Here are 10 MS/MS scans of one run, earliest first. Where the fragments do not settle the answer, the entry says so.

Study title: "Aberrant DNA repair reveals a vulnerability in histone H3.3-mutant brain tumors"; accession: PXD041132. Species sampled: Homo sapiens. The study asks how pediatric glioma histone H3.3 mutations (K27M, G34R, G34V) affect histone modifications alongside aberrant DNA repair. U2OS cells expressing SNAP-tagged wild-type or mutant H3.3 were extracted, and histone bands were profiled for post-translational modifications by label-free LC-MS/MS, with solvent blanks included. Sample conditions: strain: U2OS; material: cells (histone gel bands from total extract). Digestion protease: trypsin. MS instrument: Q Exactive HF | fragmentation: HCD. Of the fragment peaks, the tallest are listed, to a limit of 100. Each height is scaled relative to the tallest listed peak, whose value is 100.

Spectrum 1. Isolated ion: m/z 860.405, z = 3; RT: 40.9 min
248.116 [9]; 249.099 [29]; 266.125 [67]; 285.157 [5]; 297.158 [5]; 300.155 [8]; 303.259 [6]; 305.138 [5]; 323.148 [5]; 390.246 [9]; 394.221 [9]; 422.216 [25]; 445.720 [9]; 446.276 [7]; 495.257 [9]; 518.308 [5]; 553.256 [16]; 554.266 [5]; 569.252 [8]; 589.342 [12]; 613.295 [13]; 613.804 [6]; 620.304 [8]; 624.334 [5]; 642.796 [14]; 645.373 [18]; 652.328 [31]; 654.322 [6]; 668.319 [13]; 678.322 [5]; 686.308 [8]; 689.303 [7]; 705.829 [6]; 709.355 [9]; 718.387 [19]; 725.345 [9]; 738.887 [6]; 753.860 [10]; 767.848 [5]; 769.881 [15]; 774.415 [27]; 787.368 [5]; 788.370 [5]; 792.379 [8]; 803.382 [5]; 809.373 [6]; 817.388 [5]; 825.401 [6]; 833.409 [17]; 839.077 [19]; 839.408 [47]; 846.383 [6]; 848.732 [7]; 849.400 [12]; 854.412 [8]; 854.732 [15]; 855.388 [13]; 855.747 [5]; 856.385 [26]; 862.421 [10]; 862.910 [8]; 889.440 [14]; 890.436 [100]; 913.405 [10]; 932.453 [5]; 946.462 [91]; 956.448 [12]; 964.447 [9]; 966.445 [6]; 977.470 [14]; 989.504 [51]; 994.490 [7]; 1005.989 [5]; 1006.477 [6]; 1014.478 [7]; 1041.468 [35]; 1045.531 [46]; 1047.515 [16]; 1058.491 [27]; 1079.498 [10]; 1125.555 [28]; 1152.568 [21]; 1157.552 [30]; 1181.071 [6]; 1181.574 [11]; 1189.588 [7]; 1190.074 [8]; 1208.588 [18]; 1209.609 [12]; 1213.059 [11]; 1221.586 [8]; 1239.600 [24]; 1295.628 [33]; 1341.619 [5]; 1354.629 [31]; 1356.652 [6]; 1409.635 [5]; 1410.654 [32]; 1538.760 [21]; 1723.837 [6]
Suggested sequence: HQGVM[Oxidation]VGMGQK[Propionyl]DSYVGDEAQSKR (0.80) or HQGVMVGM[Oxidation]GQK[Propionyl]DSYVGDEAQSKR (0.05)
Localization is not certain.
Assigned peaks (first sequence): y3 at 390.246; y4 at 518.308; y5 at 589.342; y6 at 718.387; y7 at 833.409; y8 at 890.436; y8^2 at 445.720; y9 at 989.504; y9^2 at 495.257; y10 at 1152.568; y11 at 1239.600; y11^2 at 620.304; y12 at 1354.629; y13 at 1538.760; y13^2 at 769.881; y15 at 1723.837; y15^2 at 862.421; y17^2 at 956.448; y18^2 at 1005.989; y19^2 at 1079.498; y21^2 at 1157.552; y22^2 at 1221.586; b2 at 266.125; b3 at 323.148; b4 at 422.216; b5 at 569.252; b6 at 668.319; b7 at 725.345; b8 at 856.385; b9 at 913.405; b10 at 1041.468; b11^2 at 613.295; y14-NH3^2 at 825.401; y21-CH4SO^2 at 1125.555; y22-NH3^2 at 1213.059; b2-H2O at 248.116; b2-NH3 at 249.099; b3-H2O at 305.138; b10-CH4SO at 977.470; b13-H2O at 1409.635; a4 at 394.221; parent-CH4SO^3 at 839.077; parent-H2O^3 at 854.412; parent-NH3^3 at 854.732; QGV internal at 285.157; K[Propionyl]D internal at 300.155; parent-CH4SO^3 13C at 839.408

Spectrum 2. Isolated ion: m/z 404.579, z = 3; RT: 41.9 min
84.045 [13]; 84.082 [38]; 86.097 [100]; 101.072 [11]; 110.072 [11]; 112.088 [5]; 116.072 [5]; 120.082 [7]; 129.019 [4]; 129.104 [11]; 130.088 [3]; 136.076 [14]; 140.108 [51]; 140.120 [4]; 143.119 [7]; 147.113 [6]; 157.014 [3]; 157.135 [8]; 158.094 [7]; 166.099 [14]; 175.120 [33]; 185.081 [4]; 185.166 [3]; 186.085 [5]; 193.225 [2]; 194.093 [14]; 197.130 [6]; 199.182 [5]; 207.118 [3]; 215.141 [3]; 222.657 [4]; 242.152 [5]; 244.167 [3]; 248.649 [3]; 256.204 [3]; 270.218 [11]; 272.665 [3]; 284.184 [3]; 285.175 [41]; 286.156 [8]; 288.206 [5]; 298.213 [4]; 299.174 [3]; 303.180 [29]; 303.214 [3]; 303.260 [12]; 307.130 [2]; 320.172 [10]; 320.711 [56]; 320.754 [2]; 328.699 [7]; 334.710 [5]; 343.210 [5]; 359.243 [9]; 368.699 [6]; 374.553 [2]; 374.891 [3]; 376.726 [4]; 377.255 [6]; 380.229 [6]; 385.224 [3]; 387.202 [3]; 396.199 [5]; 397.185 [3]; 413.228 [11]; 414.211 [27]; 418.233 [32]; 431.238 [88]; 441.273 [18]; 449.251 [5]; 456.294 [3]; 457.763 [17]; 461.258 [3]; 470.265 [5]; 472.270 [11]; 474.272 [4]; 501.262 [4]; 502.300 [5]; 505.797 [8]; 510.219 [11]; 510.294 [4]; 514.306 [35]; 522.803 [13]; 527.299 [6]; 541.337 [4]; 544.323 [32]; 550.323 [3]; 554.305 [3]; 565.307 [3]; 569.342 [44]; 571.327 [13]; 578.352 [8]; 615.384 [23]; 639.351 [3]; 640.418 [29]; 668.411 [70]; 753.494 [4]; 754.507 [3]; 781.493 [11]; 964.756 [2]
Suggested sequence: K[Propionyl]LRDVLQQR (0.90)
Assigned peaks: y1 at 175.120; y2 at 303.180; y3 at 431.238; y4 at 544.323; y4^2 at 272.665; y7^2 at 457.763; y8^2 at 514.306; b2 at 298.213; b4 at 569.342; b4^2 at 285.175; b5 at 668.411; b5^2 at 334.710; b6 at 781.493; y1-NH3 at 158.094; y3-H2O at 413.228; y3-NH3 at 414.211; y4-NH3 at 527.299; y7-NH3^2 at 449.251; y8-NH3^2 at 505.797; a1 at 157.135; a2 at 270.218; a5 at 640.418; LQ internal at 242.152; LRD internal at 385.224; imm(Q-NH3) at 84.045; imm(L/I) at 86.097; imm(Q) at 101.072; imm(R-NH3) at 112.088

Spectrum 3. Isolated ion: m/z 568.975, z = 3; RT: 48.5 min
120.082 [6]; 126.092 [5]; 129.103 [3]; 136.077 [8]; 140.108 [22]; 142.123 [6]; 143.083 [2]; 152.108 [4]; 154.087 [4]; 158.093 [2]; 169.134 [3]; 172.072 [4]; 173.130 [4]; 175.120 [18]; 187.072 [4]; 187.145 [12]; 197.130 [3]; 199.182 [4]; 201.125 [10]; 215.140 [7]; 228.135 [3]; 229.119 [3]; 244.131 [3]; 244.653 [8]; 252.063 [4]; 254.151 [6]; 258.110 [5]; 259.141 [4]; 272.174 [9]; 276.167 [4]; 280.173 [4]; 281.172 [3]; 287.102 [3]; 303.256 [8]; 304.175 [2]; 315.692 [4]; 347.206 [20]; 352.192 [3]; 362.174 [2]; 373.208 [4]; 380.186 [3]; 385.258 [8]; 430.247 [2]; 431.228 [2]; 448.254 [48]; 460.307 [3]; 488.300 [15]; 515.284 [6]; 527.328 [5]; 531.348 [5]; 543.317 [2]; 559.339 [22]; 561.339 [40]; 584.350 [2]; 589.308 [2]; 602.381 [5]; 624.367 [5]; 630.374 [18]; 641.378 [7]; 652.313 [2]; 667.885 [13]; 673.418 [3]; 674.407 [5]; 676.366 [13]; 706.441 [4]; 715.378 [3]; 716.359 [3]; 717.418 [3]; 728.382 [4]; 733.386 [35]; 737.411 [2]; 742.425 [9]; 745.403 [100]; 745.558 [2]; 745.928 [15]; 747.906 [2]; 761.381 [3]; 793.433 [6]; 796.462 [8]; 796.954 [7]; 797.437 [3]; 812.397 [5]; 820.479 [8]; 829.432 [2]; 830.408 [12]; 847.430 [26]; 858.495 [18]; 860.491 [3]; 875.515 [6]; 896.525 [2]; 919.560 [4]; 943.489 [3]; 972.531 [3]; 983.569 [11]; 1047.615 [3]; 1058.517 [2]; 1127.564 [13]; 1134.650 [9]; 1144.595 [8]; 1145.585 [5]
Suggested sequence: RFK[Propionyl]AADLNGDLTATR (0.90)
Assigned peaks: y1 at 175.120; y2 at 276.167; y3 at 347.206; y4 at 448.254; y5 at 561.339; y5^2 at 281.172; y6 at 676.366; y7 at 733.386; y8 at 847.430; b2 at 304.175; b3 at 488.300; b3^2 at 244.653; b4 at 559.339; b4^2 at 280.173; b5 at 630.374; b5^2 at 315.692; b6 at 745.403; b6^2 at 373.208; b7 at 858.495; b8 at 972.531; b9^2 at 515.284; b13^2 at 715.378; y1-NH3 at 158.093; y2-NH3 at 259.141; y4-H2O at 430.247; y4-NH3 at 431.228; y7-NH3 at 716.359; y8-NH3 at 830.408; y9-NH3 at 943.489; y10-NH3 at 1058.517; b6-NH3 at 728.382; b10-NH3 at 1127.564; a3 at 460.307; a5 at 602.381; AA internal at 143.083; NG internal at 172.072; AD internal at 187.072; LT-CO internal at 187.145; LT-H2O internal at 197.130; DL-CO internal at 201.125; LT internal at 215.140; LN internal at 228.135; DL internal at 229.119; AAD internal at 258.110; NGD internal at 287.102; imm(F) at 120.082

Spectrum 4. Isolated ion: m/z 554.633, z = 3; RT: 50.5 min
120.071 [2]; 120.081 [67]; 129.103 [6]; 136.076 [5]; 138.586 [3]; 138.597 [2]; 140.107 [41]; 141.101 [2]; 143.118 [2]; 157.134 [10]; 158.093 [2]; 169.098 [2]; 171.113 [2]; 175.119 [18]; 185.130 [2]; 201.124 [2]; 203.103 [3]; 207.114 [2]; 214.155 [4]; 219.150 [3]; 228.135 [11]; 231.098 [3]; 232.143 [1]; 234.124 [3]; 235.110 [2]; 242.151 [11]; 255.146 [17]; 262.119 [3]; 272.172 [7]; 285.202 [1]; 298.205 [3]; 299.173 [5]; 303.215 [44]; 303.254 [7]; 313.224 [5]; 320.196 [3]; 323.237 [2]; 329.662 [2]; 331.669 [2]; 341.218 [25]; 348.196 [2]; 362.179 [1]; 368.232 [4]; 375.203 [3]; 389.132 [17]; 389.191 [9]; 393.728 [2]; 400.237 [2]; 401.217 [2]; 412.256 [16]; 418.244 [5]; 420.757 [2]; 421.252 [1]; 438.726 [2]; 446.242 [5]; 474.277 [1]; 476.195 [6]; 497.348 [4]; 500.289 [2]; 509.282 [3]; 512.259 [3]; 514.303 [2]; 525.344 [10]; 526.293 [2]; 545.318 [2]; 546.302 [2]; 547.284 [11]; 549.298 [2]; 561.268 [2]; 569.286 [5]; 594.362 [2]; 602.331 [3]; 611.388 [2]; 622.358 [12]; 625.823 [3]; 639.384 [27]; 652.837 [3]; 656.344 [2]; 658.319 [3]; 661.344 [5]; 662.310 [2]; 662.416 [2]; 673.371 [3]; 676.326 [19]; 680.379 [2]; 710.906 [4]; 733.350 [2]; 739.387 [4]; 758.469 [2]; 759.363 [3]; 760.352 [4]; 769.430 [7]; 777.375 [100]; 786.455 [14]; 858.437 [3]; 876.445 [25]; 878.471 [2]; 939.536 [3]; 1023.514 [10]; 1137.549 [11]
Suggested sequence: [Propionyl]-KGVAINFVTEEDKR (0.85)
Assigned peaks: y1 at 175.119; y2 at 303.215; y3 at 418.244; y4 at 547.284; y5 at 676.326; y6 at 777.375; y6^2 at 389.191; y7 at 876.445; y7^2 at 438.726; y8 at 1023.514; y8^2 at 512.259; y9 at 1137.549; y9^2 at 569.286; y10^2 at 625.823; y11^2 at 661.344; y13^2 at 739.387; b1 at 185.130; b2 at 242.151; b3 at 341.218; b3^2 at 171.113; b4 at 412.256; b5 at 525.344; b6 at 639.384; b6^2 at 320.196; b7 at 786.455; b7^2 at 393.728; y1-NH3 at 158.093; y2-H2O at 285.202; y3-H2O at 400.237; y3-NH3 at 401.217; y5-H2O at 658.319; y5-H2O^2 at 329.662; y6-H2O at 759.363; y6-NH3 at 760.352; y7-H2O at 858.437; y11-NH3^2 at 652.837; b6-NH3 at 622.358; b7-NH3 at 769.430; b10-H2O^2 at 549.298; a1 at 157.134; a2 at 214.155; a3 at 313.224; a5 at 497.348; a6 at 611.388; VT internal at 201.124; TE-CO internal at 203.103; IN internal at 228.135; TE internal at 231.098; NF-CO internal at 234.124; NF internal at 262.119; AIN internal at 299.173; FVT internal at 348.196; INF internal at 375.203; AINF internal at 446.242; imm(F) at 120.081

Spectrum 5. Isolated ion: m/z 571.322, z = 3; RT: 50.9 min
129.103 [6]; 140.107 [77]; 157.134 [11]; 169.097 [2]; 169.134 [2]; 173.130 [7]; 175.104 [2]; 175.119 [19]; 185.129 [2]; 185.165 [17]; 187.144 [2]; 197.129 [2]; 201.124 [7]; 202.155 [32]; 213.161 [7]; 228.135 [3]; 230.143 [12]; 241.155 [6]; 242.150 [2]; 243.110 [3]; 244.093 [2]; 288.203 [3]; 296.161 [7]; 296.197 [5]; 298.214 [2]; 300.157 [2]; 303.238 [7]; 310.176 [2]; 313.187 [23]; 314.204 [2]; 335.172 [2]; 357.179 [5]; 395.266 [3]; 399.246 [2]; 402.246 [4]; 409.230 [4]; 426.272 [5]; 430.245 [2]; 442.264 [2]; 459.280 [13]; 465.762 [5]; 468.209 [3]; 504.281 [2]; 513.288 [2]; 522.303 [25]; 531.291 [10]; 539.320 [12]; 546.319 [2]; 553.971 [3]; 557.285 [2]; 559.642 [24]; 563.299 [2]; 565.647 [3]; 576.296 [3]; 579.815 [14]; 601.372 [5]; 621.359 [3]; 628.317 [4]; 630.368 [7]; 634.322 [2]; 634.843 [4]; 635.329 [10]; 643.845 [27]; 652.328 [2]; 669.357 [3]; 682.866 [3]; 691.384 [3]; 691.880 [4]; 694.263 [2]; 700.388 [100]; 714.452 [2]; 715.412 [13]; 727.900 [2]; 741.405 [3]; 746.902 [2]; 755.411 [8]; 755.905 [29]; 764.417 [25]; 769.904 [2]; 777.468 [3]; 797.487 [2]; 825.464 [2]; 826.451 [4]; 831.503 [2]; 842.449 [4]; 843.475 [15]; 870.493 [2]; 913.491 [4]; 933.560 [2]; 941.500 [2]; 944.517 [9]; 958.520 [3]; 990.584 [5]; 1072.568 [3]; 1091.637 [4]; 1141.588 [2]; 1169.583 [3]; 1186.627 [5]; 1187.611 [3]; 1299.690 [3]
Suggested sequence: K[Propionyl]QLQDIATLADQRR (0.85)
Assigned peaks: y1 at 175.119; y3 at 459.280; y3^2 at 230.143; y7^2 at 430.245; y8^2 at 465.762; y9^2 at 522.303; y10^2 at 579.815; y11^2 at 643.845; y12^2 at 700.388; y13^2 at 764.417; b2 at 313.187; b3 at 426.272; b5 at 669.357; y4-NH3 at 557.285; y5-NH3 at 628.317; y6-NH3 at 741.405; y7-NH3 at 842.449; y8-NH3 at 913.491; y10-NH3 at 1141.588; y11-H2O^2 at 634.843; y11-NH3^2 at 635.329; y12-NH3^2 at 691.880; y13-H2O^2 at 755.411; y13-NH3^2 at 755.905; b2-NH3 at 296.161; b5-NH3 at 652.328; a1 at 157.134; parent-NH3^3 at 565.647; IA internal at 185.129; QL internal at 242.150; QD internal at 244.093; DIA internal at 300.157; LQD internal at 357.179

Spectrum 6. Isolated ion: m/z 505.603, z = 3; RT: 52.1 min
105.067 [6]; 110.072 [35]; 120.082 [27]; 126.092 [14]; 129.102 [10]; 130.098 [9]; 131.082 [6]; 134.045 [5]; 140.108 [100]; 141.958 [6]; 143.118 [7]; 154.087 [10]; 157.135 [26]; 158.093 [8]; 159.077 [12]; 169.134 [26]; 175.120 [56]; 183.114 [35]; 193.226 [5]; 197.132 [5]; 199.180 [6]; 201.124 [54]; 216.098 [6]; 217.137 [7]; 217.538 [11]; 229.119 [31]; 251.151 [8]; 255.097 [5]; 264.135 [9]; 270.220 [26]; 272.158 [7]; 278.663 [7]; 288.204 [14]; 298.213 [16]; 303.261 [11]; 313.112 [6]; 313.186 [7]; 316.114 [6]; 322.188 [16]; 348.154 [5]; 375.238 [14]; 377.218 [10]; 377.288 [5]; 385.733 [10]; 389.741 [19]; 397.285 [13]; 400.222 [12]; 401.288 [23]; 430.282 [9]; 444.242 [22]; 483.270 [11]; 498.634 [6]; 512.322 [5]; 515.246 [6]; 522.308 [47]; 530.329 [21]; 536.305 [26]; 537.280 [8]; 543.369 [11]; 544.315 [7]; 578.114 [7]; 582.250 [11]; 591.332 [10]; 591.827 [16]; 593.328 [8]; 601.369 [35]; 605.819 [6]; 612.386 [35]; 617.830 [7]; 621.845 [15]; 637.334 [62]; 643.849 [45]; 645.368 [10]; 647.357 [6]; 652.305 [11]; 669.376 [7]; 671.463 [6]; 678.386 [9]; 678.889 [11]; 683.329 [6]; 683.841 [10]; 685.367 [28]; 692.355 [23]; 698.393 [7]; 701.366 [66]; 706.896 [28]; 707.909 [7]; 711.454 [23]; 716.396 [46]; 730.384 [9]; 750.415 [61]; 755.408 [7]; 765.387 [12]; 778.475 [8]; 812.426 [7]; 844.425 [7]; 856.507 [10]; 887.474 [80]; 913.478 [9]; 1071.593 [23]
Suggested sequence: LDSQK[Propionyl]HIDFSLR (0.90)
Assigned peaks: y1 at 175.120; y2 at 288.204; y3 at 375.238; y4 at 522.308; y5 at 637.334; y6 at 750.415; y7 at 887.474; y7^2 at 444.242; y8 at 1071.593; y8^2 at 536.305; y10^2 at 643.849; y11^2 at 701.366; b2 at 229.119; b6 at 765.387; y1-NH3 at 158.093; y9-H2O^2 at 591.332; y9-NH3^2 at 591.827; y11-H2O^2 at 692.355; a2 at 201.124; SQ internal at 216.098; HI internal at 251.151; QK[Propionyl] internal at 313.186; K[Propionyl]H internal at 322.188; SQK[Propionyl] internal at 400.222; DSQK[Propionyl] internal at 515.246; SQK[Propionyl]H internal at 537.280; imm(H) at 110.072; imm(F) at 120.082

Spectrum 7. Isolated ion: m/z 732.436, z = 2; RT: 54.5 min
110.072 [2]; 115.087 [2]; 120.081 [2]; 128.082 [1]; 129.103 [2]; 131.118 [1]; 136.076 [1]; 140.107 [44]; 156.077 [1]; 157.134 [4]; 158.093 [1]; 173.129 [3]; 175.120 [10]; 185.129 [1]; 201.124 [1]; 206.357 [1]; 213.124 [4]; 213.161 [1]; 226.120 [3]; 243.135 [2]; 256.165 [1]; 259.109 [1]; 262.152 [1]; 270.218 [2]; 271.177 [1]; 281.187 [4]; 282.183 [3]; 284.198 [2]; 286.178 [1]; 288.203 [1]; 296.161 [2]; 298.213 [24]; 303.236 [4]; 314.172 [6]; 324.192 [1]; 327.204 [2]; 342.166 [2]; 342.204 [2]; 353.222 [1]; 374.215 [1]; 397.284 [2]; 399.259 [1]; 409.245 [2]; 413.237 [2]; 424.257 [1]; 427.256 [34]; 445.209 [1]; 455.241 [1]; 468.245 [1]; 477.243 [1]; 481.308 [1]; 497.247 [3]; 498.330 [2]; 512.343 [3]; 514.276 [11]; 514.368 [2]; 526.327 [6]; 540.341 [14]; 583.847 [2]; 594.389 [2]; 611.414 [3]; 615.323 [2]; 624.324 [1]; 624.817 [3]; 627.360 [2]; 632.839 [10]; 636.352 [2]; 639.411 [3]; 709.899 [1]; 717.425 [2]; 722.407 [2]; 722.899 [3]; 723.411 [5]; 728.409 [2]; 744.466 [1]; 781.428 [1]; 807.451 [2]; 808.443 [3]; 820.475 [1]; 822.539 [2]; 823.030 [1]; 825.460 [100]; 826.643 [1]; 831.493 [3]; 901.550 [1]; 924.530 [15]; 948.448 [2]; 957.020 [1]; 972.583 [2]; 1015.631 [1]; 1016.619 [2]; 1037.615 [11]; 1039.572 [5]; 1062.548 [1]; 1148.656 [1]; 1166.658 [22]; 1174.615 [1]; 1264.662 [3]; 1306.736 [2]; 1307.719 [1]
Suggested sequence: LK[Propionyl]ELVPTLPQNR (0.90)
Assigned peaks: y1 at 175.120; y4 at 514.276; y5 at 627.360; y6 at 728.409; y7 at 825.460; y7^2 at 413.237; y8 at 924.530; y9 at 1037.615; y10 at 1166.658; b2 at 298.213; b3 at 427.256; b4 at 540.341; b5 at 639.411; y1-NH3 at 158.093; y4-NH3 at 497.247; y7-H2O at 807.451; y10-H2O at 1148.656; b2-NH3 at 281.187; b3-H2O at 409.245; a2 at 270.218; a3 at 399.259; a4 at 512.343; a5 at 611.414; LV internal at 213.161; PQ internal at 226.120; EL internal at 243.135; K[Propionyl]E-CO internal at 286.178; K[Propionyl]E-H2O internal at 296.161; K[Propionyl]E internal at 314.172; ELV-H2O internal at 324.192; ELV internal at 342.204; K[Propionyl]ELV internal at 526.327

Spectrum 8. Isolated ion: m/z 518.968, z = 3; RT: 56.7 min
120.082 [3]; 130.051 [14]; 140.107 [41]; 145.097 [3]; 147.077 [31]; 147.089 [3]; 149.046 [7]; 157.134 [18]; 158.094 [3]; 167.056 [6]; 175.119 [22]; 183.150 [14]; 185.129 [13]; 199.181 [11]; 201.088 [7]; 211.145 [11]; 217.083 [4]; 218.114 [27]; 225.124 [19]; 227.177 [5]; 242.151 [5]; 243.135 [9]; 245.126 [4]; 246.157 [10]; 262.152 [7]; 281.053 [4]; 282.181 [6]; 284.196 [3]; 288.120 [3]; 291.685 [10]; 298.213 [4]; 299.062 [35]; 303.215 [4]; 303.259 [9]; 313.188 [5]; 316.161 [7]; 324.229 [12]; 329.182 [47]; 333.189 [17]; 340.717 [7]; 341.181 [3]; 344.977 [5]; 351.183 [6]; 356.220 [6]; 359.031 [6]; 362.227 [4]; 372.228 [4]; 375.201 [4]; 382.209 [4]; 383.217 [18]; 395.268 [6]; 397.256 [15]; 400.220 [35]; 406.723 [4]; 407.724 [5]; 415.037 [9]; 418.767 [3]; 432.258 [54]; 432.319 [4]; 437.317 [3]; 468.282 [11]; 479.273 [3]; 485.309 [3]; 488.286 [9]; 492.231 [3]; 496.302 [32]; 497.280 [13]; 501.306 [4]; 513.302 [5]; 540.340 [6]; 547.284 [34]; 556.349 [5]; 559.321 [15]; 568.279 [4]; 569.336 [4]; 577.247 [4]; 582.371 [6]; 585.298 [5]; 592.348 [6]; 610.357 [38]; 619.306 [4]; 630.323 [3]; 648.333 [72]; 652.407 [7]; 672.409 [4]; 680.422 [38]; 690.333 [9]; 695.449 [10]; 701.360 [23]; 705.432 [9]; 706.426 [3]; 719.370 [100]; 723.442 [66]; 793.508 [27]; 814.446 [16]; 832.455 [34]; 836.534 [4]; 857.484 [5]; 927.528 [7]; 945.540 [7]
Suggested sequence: none found

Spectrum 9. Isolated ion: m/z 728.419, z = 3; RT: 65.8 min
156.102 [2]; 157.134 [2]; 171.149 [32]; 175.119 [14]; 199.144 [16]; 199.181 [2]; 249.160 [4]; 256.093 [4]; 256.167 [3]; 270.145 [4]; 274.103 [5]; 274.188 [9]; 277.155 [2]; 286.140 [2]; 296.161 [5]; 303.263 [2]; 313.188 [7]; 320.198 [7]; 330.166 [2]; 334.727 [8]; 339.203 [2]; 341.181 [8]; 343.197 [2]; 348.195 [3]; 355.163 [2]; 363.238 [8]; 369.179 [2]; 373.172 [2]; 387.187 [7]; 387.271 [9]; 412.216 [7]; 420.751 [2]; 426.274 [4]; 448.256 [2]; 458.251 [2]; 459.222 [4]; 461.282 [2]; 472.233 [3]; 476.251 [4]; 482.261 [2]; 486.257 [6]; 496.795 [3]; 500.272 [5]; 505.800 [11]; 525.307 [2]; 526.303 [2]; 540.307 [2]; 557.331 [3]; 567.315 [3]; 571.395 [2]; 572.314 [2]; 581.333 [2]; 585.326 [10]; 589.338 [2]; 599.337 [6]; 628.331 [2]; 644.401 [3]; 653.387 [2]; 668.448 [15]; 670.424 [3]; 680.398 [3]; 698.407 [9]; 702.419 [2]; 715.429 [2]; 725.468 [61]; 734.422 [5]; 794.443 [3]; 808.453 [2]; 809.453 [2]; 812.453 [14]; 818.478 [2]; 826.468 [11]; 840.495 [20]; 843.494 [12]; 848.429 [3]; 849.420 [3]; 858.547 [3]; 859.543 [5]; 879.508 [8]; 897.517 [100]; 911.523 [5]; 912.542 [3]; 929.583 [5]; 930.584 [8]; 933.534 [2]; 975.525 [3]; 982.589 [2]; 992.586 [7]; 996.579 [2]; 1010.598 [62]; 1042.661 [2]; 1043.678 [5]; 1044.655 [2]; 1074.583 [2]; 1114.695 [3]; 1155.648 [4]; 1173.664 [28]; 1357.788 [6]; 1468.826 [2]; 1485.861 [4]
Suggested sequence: VVGSELIQK[Propionyl]YLGDGPK[Propionyl]LVR (0.90)
Assigned peaks: y1 at 175.119; y2 at 274.188; y3 at 387.271; y4 at 571.395; y5 at 668.448; y5^2 at 334.727; y6 at 725.468; y6^2 at 363.238; y7 at 840.495; y7^2 at 420.751; y8 at 897.517; y11 at 1357.788; b2 at 199.144; b3 at 256.167; b4 at 343.197; b6 at 585.326; b7 at 698.407; b8 at 826.468; b9 at 1010.598; b9^2 at 505.800; b10 at 1173.664; y8-H2O at 879.508; y12-NH3 at 1468.826; y12-H2O^2 at 734.422; b6-H2O at 567.315; b7-H2O at 680.398; b8-H2O at 808.453; b9-H2O at 992.586; b9-H2O^2 at 496.795; b10-H2O at 1155.648; a2 at 171.149; a6 at 557.331; a9 at 982.589; YL-CO internal at 249.160; GSE-H2O internal at 256.093; GSE internal at 274.103; YL internal at 277.155; LGD internal at 286.140; QK[Propionyl] internal at 313.188; K[Propionyl]Y-CO internal at 320.198; SEL internal at 330.166; GPK[Propionyl] internal at 339.203; K[Propionyl]Y internal at 348.195; VGSE internal at 373.172; GSEL internal at 387.187; IQK[Propionyl] internal at 426.274; QK[Propionyl]Y internal at 476.251; IQK[Propionyl]Y internal at 589.338

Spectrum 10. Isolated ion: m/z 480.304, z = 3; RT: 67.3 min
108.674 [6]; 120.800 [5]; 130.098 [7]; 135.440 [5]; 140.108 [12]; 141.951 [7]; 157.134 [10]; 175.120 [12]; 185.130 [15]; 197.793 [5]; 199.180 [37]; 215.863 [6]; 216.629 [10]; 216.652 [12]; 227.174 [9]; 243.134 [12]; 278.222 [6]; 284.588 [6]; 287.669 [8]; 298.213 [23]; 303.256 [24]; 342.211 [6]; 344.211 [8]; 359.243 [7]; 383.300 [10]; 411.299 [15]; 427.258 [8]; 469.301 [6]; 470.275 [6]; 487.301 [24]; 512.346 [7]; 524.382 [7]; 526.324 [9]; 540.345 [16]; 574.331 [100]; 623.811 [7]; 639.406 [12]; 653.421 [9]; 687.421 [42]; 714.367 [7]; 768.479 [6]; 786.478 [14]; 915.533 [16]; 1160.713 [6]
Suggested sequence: LIALLEVLSQK[Propionyl]R (0.90)
Assigned peaks: y1 at 175.120; y2 at 359.243; y3 at 487.301; y4 at 574.331; y4^2 at 287.669; y5 at 687.421; y5^2 at 344.211; y6 at 786.478; y7 at 915.533; b2 at 227.174; b3 at 298.213; b4 at 411.299; b5 at 524.382; b6 at 653.421; y2-NH3 at 342.211; y3-NH3 at 470.275; y6-H2O at 768.479; a2 at 199.180; a4 at 383.300; IA-CO internal at 157.134; IA internal at 185.130; LE internal at 243.134; ALLE internal at 427.258